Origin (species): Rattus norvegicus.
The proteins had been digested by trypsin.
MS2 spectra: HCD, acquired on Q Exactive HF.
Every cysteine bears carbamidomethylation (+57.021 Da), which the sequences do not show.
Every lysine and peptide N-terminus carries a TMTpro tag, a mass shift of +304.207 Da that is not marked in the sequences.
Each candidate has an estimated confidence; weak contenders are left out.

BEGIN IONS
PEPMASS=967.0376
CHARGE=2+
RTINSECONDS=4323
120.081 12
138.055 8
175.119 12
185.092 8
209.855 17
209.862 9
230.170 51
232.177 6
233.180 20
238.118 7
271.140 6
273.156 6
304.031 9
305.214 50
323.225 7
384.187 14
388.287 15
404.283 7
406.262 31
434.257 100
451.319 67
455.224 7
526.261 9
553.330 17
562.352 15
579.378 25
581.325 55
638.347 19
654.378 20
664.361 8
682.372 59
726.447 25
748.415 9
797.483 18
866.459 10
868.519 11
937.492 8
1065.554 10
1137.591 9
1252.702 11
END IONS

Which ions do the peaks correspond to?
* 451.32 = y1
* 579.38 = y2
* 726.45 = y3
* 797.48 = y4
* 868.52 = y5
* 434.26 = b1
* 581.33 = b2
* 682.37 = b3
* 866.46 = b5
* 937.49 = b6
* 1065.55 = b7
* 562.35 = y2-17
* 664.36 = b3-18
* 406.26 = a1
* 553.33 = a2
* 654.38 = a3
* 185.09 = PS internal
* 271.14 = AQA internal
* 384.19 = PSAQ internal
* 455.22 = PSAQA internal
* 526.26 = PSAQAA internal
* 120.08 = F immonium
* 305.21 = whole tag

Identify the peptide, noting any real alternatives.
EFTPSAQAAFQK [very high, 99%]

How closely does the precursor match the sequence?
The theoretical value, m/z 967.0374, yields a relative error of +0.2 ppm.

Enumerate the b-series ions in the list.
b1, b2, b3, b5, b6 and b7.